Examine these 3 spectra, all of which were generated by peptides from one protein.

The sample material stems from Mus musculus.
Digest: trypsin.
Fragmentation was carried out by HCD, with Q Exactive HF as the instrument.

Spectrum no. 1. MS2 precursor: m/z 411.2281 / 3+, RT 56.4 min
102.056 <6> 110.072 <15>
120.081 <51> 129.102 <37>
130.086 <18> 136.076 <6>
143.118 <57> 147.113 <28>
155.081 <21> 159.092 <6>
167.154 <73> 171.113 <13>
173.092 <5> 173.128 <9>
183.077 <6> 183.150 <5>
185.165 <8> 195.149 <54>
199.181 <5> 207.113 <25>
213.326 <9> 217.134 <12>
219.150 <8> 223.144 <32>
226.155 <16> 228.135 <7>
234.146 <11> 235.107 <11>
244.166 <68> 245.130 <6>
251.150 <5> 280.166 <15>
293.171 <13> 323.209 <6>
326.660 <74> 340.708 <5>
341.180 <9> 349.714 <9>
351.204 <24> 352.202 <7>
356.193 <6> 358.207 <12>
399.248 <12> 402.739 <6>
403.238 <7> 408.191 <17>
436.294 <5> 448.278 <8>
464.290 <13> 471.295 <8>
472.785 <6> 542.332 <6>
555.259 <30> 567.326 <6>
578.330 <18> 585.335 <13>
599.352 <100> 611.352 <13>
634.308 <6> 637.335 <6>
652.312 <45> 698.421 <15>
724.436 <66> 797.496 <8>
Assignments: 120.081 -> imm(F), 129.102 -> y1-H2O, 147.113 -> y1, 130.086 -> y1-NH3, 110.072 -> imm(H), 698.421 -> y6, 585.335 -> y5, 293.171 -> y5^2+, 399.248 -> y7^2+, 234.146 -> y2, 349.714 -> y6^2+, 797.496 -> y7, 448.278 -> y4, 183.077 -> b2-H2O, 472.785 -> y8^2+, 567.326 -> y5-H2O, 102.056 -> a1, 173.092 -> a2, 340.708 -> y6-H2O^2+
Interpretation: EASFVLHTISK
Reliability: almost certain

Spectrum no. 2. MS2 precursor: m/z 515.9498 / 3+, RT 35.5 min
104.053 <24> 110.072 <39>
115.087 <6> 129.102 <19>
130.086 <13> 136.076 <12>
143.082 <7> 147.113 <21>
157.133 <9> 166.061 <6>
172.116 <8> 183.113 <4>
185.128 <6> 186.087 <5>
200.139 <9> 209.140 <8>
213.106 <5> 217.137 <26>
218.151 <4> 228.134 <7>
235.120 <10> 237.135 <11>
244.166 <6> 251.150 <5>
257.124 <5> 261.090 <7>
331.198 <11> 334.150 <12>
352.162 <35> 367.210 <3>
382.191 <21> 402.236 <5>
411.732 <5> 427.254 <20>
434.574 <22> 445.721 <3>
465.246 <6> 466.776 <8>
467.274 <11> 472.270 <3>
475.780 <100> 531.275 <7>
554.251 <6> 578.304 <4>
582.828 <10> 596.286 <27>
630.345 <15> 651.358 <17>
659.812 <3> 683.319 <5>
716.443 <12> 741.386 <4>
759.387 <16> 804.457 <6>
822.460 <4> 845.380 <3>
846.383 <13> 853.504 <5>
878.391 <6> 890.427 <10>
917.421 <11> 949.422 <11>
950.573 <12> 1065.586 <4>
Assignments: 475.780 -> y8^2+, 110.072 -> imm(H), 352.162 -> internal-HVD, 596.286 -> b5, 217.137 -> a2, 104.053 -> imm(M), 434.574 -> y11^3+, 147.113 -> y1, 382.191 -> b3, 427.254 -> y7^2+, 129.102 -> y1-H2O, 651.358 -> y11^2+, 130.086 -> y1-NH3, 716.443 -> y6, 237.135 -> internal-HV, 582.828 -> y10^2+, 235.120 -> internal-PH, 200.139 -> y2-H2O, 466.776 -> y8-H2O^2+, 209.140 -> internal-HV-CO, 465.246 -> internal-LHVD, 853.504 -> y7, 251.150 -> internal-LH, 218.151 -> y2, 1065.586 -> y9, 472.270 -> y12^3+
Interpretation: MLHVDPHQRLTAK
Reliability: almost certain
Another precursor seems to contribute: AAMEVEAPSK/2 at m/z 516.76, with 143.082 -> b2, 331.198 -> y3, 402.236 -> y4, 531.275 -> y5, 630.345 -> y6, 759.387 -> y7, 890.427 -> y8

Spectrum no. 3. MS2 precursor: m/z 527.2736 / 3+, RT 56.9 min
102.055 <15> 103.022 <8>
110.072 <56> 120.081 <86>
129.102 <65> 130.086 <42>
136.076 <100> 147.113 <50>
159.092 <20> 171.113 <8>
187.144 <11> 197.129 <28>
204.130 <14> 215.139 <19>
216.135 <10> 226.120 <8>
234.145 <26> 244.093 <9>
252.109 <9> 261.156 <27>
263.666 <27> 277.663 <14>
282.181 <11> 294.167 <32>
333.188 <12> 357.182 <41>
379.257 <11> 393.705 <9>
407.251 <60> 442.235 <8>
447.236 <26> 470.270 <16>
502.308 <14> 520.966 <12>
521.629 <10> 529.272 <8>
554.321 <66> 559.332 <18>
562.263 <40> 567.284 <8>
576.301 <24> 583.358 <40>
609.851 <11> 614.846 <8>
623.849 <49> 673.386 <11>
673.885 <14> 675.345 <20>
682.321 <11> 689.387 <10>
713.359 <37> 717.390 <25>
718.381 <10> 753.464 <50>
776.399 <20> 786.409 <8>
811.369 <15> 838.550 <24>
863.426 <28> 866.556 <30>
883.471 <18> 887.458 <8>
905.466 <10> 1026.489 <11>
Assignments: 136.076 -> imm(Y), 120.081 -> imm(F), 554.321 -> b4, 129.102 -> y1-H2O, 407.251 -> b3, 110.072 -> imm(H), 147.113 -> y1, 130.086 -> y1-NH3, 562.263 -> y4, 294.167 -> b2, 197.129 -> internal-TI-H2O, 863.426 -> y7, 261.156 -> y2, 447.236 -> y3, 717.390 -> b5, 675.345 -> y5, 776.399 -> y6, 159.092 -> imm(W), 215.139 -> internal-TI, 277.663 -> b4^2+, 204.130 -> b3^2+, 187.144 -> internal-TI-CO, 379.257 -> a3, 1026.489 -> y8, 689.387 -> a5, 905.466 -> b7, 393.705 -> b6-H2O^2+, 786.409 -> b6-H2O, 887.458 -> b7-H2O, 567.284 -> b9^2+
Interpretation: RHIFYSTIDWNK
Reliability: almost certain
Another precursor seems to contribute: ERLAILGIHNEVSK/3 at m/z 526.97, with 234.145 -> y2, 470.270 -> b4, 576.301 -> y5, 583.358 -> b5, 713.359 -> y6, 753.464 -> b7

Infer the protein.
Ribosomal protein S6 kinase alpha-1 (Rps6ka1, P18653).

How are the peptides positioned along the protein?
RHIFYSTIDWNK (306-317), EASFVLHTISK (500-510), MLHVDPHQRLTAK (644-656).

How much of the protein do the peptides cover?
The peptides cover 36 of the 724 residues, i.e. 5%.